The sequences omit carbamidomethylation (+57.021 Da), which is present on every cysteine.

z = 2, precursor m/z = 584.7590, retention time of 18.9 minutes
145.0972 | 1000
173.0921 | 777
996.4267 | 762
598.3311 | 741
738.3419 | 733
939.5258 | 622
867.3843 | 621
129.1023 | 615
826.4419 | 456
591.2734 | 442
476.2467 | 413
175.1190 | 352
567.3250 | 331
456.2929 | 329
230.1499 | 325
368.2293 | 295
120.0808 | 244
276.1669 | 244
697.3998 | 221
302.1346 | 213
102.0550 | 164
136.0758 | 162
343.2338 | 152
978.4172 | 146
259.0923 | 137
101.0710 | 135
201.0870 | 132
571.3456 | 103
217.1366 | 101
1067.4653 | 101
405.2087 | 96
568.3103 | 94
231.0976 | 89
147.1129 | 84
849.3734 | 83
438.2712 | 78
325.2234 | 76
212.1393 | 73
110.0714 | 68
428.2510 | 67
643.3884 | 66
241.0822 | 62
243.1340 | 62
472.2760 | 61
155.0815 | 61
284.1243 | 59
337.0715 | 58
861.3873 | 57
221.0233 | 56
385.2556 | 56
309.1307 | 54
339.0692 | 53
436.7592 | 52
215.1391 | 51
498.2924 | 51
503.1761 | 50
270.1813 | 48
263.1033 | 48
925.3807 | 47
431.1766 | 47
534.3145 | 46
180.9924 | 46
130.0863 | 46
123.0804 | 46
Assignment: TAEEFDAETR
ID confidence: confident, 99%
Mods: none
Explained intensity: 53%
Bonds covered: 9 of 9
Source protein: Trigger factor (tig, A0A8G1ZMS6)
Position in protein: 382-391
Precursor neutral mass: 1167.503 Da
Residues the ladder does not order: none
What each peak is: 175.12 -> y1 | 276.17 -> y2 | 405.21 -> y3 | 476.25 -> y4 | 591.27 -> y5 | 738.34 -> y6 | 867.38 -> y7 | 996.43 -> y8 | 1067.47 -> y9 | 173.09 -> b2 | 302.13 -> b3 | 431.18 -> b4 | 849.37 -> y7-18 | 978.42 -> y8-18 | 155.08 -> b2-18 | 284.12 -> b3-18 | 145.10 -> a2 | 201.09 -> internal AE | 231.10 -> internal ET | 241.08 -> internal EE-18 | 259.09 -> internal EE | 263.10 -> internal FD | 102.06 -> imm(E) | 120.08 -> imm(F)
Likely interfering peptide: TKIEVPPQTR [z=2] - 230.15 -> b2 | 343.23 -> b3 | 472.28 -> b4 | 571.35 -> b5 | 598.33 -> y5 | 697.40 -> y6 | 826.44 -> y7 | 939.53 -> y8

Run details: Digestion protease: trypsin. MS instrument: Orbitrap Exploris 480 | fragmentation: HCD.